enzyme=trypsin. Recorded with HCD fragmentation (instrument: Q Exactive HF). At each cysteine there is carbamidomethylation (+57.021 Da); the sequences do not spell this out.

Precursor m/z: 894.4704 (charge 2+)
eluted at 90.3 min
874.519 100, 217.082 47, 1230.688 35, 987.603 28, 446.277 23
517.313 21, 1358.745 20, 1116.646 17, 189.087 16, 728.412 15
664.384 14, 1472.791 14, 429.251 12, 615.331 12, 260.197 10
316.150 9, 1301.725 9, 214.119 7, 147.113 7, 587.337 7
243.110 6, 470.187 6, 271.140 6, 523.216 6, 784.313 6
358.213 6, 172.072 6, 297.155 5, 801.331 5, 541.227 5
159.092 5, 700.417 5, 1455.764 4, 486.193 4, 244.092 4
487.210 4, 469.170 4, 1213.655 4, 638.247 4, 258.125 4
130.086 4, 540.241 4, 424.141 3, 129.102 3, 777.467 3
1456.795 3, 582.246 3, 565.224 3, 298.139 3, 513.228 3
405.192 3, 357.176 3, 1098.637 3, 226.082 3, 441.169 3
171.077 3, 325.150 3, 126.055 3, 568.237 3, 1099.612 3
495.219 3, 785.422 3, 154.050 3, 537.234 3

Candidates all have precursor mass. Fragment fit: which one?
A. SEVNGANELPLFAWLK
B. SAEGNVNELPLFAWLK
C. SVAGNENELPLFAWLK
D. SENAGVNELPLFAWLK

The answer is A.

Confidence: 0.99
Explained peaks: 147.113: y1, 260.197: y2, 446.277: y3, 517.313: y4, 664.384: y5, 777.467: y6, 874.519: y7, 987.603: y8, 1116.646: y9, 1230.688: y10, 1301.725: y11, 1358.745: y12, 1472.791: y13, 217.082: b2, 316.150: b3, 487.210: b5, 801.331: b8, 129.102: y1-H2O, 130.086: y1-NH3, 429.251: y3-NH3, 1098.637: y9-H2O, 1099.612: y9-NH3, 1213.655: y10-NH3, 1455.764: y13-NH3, 298.139: b3-H2O, 470.187: b5-NH3, 540.241: b6-H2O, 541.227: b6-NH3, 784.313: b8-NH3, 189.087: a2, 172.072: int. NG, 214.119: int. VN, 226.082: int. NE-H2O, 243.110: int. NGA, 244.092: int. NE, 258.125: int. AW, 271.140: int. VNG, 357.176: int. NEL, 358.213: int. PLF, 405.192: int. FAW, 615.331: int. PLFAW, 728.412: int. PLFAWL, 159.092: imm(W)